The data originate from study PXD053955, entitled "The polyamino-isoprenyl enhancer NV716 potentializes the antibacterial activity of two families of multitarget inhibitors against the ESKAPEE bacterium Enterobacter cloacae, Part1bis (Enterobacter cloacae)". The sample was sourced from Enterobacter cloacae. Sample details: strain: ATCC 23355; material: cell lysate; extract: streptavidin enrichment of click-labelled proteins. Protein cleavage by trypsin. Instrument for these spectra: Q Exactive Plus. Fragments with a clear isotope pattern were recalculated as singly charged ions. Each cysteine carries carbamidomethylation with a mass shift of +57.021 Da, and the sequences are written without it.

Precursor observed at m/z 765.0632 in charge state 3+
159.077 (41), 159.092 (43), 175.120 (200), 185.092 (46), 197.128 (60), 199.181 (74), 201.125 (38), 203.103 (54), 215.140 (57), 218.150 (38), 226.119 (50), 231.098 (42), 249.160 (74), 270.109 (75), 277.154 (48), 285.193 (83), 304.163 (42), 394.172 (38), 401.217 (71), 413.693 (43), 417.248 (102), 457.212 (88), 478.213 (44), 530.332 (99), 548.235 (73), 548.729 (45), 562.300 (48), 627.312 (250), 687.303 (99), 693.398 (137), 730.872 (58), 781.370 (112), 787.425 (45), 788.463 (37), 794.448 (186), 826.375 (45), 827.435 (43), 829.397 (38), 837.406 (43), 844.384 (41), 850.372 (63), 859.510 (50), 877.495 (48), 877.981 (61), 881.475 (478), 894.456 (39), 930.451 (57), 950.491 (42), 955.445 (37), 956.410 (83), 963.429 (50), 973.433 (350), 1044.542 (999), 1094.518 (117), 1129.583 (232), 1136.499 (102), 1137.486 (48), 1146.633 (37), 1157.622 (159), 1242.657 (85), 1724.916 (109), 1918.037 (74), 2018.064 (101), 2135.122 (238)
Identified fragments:
218.150: y2 +AK
562.300: y5 +LAC
788.463: y7 +LI
859.510: y8 +A
1146.633: y10 +TW
827.435: y15 2+
1724.916: y16 +A
2135.122: y21
159.077: b2 +SA
201.125: y2-NH3
159.092: immonium W
Leading candidate: SAPGANAAAVAEHTWALILACAK - 0.90
Elemental formula: C101H161N29O30S
Precursor error: -0.3 ppm
Share of listed intensity explained: 11%
Backbone bonds with an ion: 8 of 22
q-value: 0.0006
Observed mass: 2292.168 Da
Order not shown by the fragments: S1-A2, P3-A7, A9-H13, T14-W15, L19-C21, A22-K23